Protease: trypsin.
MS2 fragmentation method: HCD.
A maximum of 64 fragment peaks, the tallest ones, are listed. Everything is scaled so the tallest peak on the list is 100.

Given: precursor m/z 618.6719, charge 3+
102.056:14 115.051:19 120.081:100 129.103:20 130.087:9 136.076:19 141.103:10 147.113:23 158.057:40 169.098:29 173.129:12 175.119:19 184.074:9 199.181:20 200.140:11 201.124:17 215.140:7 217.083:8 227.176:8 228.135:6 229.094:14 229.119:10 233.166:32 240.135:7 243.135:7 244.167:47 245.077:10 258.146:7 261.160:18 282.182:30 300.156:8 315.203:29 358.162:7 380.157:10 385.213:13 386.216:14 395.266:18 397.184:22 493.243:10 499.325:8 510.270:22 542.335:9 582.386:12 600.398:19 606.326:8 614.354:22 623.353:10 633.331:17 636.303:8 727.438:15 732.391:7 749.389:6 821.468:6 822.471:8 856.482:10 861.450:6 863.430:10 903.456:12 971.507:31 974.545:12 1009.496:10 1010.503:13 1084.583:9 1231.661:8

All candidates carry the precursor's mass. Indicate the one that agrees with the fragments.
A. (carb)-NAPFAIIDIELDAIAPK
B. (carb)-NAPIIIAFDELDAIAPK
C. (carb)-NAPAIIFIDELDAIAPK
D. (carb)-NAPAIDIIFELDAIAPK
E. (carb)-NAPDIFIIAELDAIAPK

C ((carb)-NAPAIIFIDELDAIAPK).

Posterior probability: 0.99
Ion assignments: E immonium 102.056; F immonium 120.081; y1-H2O 129.103; y1-NH3 130.087; int AP-CO 141.103; y1 147.113; b1 158.057; int AP 169.098; int II-CO 199.181; int ID-CO 201.124; int EL-CO 215.140; int DE-CO 217.083; int II 227.176; b2 229.094; int ID 229.119; int IF-CO 233.166; int APA 240.135; int EL 243.135; y2 244.167; int DE 245.077; int IF 261.160; int PAI 282.182; int LDA 300.156; y3 315.203; int IDE 358.162; b4-NH3 380.157; int PAII 395.266; b4 397.184; b5-NH3 493.243; y5 499.325; b5 510.270; int PAIIF 542.335; b6-NH3 606.326; y6 614.354; b6 623.353; y7 727.438; y8 856.482; y9 971.507; y10 1084.583; y11 1231.661